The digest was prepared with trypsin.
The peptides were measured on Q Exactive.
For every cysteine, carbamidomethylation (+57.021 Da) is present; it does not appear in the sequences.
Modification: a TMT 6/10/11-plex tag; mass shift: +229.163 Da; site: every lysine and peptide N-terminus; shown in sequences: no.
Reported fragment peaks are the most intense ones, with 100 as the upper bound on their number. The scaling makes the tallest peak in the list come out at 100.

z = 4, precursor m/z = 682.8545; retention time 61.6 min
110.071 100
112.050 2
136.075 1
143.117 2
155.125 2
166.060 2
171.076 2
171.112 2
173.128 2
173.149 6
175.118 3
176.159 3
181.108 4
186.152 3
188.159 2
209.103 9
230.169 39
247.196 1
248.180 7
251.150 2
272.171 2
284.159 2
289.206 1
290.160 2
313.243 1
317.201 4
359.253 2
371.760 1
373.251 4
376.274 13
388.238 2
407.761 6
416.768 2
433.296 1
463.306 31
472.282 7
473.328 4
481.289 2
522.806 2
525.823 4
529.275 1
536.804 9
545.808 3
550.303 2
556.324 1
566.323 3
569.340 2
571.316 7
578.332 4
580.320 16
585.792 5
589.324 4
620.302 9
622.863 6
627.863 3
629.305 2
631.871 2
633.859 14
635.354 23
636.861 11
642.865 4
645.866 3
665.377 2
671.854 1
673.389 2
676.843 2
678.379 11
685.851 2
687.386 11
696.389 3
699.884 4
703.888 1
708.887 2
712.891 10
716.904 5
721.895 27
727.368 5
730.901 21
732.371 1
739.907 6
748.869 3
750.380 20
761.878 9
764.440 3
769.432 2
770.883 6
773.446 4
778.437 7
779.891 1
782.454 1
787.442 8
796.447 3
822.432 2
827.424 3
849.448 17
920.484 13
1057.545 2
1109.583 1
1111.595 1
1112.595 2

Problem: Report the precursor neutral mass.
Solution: 2727.389 Da = 4 × (m/z − 1.00728).

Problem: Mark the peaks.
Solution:
y1 +K 376.274
y2 +S 463.306
y3 +D 578.332
y4 +G 635.354
y5 +D 750.380
y6 +V 849.448
y7 +A 920.484
y8 +H 1057.545
y8++ 529.275
b1 +S 317.201
b2 +A 388.238
b3++ +K 373.251
b6++ +S(ph)EE 585.792
b7++ +S 629.305
b8++ +L 685.851
b10++ +TS 779.891
y5-H2O 732.371
b4-H3PO4++ 407.761
b5-H3PO4++ 472.282
b6-H3PO4++ 536.804
b7-H3PO4++ 580.320
b7-H2O++ 620.302
b8-H3PO4++ 636.861
b8-H2O++ 676.843
b9-H3PO4++ 687.386
b9-H2O++ 727.368
b10-H3PO4++ 730.901
b10-H2O++ 770.883
b11-H3PO4++ 787.442
b11-H2O++ 827.424
a1 289.206
AV-CO internal 143.117
AV internal 171.112
HA-CO internal 181.108
HA internal 209.103
LH internal 251.150
immonium H 110.071
whole tag 230.169

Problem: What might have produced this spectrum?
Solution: SAKS(ph)EESLTSLHAVDGDSK (confidence 0.95)

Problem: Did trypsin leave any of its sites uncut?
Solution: 1 in total, after K3.